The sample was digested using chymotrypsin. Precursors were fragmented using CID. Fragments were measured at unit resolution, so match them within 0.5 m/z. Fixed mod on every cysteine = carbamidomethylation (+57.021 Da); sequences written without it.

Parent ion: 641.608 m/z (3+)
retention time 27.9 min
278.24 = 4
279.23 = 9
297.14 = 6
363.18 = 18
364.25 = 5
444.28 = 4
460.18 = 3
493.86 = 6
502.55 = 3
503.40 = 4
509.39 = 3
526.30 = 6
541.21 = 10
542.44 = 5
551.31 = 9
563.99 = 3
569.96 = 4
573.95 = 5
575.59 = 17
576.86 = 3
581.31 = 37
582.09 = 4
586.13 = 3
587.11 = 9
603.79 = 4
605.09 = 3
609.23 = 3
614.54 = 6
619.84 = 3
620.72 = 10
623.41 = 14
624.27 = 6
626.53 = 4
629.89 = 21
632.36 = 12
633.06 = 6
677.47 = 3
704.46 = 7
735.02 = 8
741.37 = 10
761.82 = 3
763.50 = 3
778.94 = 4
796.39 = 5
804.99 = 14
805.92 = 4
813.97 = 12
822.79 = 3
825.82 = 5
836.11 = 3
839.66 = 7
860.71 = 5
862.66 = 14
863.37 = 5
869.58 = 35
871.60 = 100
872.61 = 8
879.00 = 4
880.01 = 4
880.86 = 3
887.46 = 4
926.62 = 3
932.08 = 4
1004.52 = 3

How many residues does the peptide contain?
16 residues.

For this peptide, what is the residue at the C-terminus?
That is tyrosine (Y).

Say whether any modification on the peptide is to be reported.
Yes, the peptide is modified: oxidation on M9.

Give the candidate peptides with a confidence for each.
ANSQDIRHM(ox)HFDGTDY [0.99]

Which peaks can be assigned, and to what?
297.14 (y2), 704.46 (y11^2), 761.82 (y12^2), 825.82 (y13^2), 551.31 (y13^3), 869.58 (y14^2), 926.62 (y15^2), 603.79 (b10^2), 677.47 (b11^2), 735.02 (b12^2), 763.50 (b13^2), 813.97 (b14^2), 871.60 (b15^2), 581.31 (b15^3), 279.23 (y2-18), 804.99 (b14-18^2), 862.66 (b15-18^2)

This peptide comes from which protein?
Pro-epidermal growth factor (EGF, P01133), residues 488 to 503.

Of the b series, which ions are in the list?
b10, b11, b12, b13, b14 and b15.